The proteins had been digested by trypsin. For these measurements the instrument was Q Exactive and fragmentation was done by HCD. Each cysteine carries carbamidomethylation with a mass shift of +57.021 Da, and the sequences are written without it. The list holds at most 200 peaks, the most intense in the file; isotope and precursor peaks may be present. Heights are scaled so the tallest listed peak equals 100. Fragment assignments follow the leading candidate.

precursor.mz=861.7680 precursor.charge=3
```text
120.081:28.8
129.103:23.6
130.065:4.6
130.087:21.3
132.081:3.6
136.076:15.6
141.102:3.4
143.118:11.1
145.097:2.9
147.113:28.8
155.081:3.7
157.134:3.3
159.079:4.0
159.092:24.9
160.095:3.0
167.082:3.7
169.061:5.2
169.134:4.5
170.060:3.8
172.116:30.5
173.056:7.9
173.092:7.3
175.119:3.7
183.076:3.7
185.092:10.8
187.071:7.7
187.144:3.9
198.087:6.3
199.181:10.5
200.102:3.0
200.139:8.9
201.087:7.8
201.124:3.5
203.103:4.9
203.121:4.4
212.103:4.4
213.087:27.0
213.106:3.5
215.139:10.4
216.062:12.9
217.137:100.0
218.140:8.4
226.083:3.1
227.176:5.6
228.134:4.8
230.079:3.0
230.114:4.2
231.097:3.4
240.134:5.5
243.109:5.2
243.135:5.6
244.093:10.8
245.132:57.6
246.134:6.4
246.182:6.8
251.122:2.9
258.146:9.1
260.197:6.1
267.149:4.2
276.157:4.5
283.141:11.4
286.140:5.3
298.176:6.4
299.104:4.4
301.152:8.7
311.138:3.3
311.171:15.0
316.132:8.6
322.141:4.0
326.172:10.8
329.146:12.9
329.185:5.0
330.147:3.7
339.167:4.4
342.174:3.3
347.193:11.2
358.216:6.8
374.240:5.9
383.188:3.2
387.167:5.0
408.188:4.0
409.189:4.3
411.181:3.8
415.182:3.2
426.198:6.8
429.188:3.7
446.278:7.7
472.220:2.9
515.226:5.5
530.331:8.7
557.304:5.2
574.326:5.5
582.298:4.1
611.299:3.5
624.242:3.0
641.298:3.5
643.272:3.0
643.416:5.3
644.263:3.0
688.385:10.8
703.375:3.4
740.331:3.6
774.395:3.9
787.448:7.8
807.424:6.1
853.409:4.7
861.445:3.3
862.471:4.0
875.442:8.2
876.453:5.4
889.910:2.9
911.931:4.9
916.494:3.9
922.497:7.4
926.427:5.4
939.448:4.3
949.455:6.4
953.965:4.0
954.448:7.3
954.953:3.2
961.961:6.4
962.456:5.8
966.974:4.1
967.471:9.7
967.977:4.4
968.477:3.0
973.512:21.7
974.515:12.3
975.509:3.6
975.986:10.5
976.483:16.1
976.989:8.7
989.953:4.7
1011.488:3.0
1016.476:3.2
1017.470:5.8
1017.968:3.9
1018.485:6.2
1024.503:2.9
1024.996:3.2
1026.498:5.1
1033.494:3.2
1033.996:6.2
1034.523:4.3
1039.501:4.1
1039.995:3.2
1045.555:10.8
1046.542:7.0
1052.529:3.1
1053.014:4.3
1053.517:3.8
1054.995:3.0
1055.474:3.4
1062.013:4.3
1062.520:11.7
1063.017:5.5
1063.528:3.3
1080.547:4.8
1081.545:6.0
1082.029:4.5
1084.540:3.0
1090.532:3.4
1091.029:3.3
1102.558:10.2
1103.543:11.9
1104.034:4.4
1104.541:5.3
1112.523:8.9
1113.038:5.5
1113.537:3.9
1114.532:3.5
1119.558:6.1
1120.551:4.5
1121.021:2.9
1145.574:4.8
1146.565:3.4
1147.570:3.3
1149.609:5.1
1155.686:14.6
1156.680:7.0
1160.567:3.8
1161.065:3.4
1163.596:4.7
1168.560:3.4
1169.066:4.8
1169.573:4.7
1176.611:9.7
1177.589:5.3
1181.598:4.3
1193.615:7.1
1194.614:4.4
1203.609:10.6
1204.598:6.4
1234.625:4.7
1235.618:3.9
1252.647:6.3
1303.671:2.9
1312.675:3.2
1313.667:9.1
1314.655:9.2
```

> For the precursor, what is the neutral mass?
It is 2582.282 Da, since (m/z − 1.00728) × 3 gives that value.

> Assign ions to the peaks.
147.11 -> y1 | 260.20 -> y2 | 446.28 -> y3 | 688.39 -> y5 | 787.45 -> y6 | 916.49 -> y7 | 973.51 -> y8 | 1102.56 -> y9 | 1203.61 -> y10 | 187.07 -> b2 | 244.09 -> b3 | 967.47 -> b9 | 1080.55 -> b10 | 1181.60 -> b11 | 1252.65 -> b12 | 129.10 -> y1-H2O | 130.09 -> y1-NH3 | 557.30 -> y4-NH3 | 1084.54 -> y9-H2O | 1313.67 -> y11-H2O | 169.06 -> b2-H2O | 226.08 -> b3-H2O | 339.17 -> b4-H2O | 426.20 -> b5-H2O | 949.46 -> b9-H2O | 1163.60 -> b11-H2O | 582.30 -> b11-H2O++ | 1234.63 -> b12-H2O | 939.45 -> b18-H2O++ | 159.08 -> a2 | 228.13 -> internal GGI | 240.13 -> internal GIS-H2O | 258.15 -> internal GIS | 283.14 -> internal TAQ-H2O | 286.14 -> internal GEV | 301.15 -> internal TAQ | 411.18 -> internal LHC | 415.18 -> internal EGEV | 429.19 -> internal NQW | 159.09 -> imm(W) | 160.10 -> imm(W) M+1 | 968.48 -> b9 M+1 | 974.52 -> y8 M+1 | 1081.55 -> b10 M+1 | 1235.62 -> b12-H2O M+1

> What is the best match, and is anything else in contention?
EGGISLLHCITAQTEGEVNQWIK
Estimated confidence: 99%
Other candidates: none found

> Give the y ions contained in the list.
y1, y2, y3, y5, y6, y7, y8, y9 and y10.

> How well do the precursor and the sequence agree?
The error is +0.9 ppm, given a calculated m/z of 861.7672.

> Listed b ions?
b2, b3, b9, b10, b11 and b12.

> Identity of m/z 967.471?
m/z 967.471 represents b9, namely the first 9 residues (EGGISLLHC), charge 1+.